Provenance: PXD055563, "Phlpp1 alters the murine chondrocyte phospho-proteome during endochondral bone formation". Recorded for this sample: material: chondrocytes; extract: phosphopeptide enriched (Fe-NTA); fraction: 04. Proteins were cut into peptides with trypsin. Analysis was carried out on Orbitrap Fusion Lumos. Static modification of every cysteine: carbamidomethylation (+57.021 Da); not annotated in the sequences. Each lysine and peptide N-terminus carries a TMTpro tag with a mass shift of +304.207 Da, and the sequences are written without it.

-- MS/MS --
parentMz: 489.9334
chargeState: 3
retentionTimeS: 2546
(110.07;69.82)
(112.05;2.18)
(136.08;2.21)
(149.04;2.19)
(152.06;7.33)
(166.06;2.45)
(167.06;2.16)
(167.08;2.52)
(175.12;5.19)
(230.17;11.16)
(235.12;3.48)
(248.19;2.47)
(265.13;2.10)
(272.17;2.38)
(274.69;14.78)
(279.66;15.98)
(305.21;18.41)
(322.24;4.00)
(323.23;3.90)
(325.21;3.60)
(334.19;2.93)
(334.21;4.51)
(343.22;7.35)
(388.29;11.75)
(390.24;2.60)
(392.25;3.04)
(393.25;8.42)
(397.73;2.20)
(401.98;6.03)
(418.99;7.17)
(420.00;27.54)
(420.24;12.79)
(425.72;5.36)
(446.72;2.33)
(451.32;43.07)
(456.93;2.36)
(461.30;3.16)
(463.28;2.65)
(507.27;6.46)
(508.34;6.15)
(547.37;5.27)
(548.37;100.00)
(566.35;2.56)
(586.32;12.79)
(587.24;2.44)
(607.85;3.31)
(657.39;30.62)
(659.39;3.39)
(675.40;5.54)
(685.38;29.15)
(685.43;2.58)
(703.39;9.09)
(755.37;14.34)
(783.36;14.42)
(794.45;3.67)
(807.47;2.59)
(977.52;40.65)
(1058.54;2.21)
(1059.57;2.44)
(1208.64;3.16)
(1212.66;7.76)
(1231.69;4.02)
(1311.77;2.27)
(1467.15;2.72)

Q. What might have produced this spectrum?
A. DS(ph)PVHPK
Certainty: 0.99

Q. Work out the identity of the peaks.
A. 548.37 [y2], 110.07 [imm. H], 451.32 [y1], 685.38 [b4-H3PO4], 305.21 [tag ion], 274.69 [y2++], 783.36 [b4], 755.37 [a4], 420.24 [b1], 586.32 [b3-H3PO4], 343.22 [y3++], 235.12 [internal HP], 392.25 [a1], 334.19 [internal PVH], 685.43 [y3], 587.24 [b2]

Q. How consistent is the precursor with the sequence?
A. We calculate m/z 489.9333, so the error is +0.3 ppm.

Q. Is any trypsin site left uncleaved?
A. None.

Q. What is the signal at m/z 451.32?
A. The peak at m/z 451.32 belongs to y1, i.e. the last residue (K), charge 1+.

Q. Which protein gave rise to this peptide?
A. Jouberin (Ahi1, Q8K3E5), residues 180 to 186.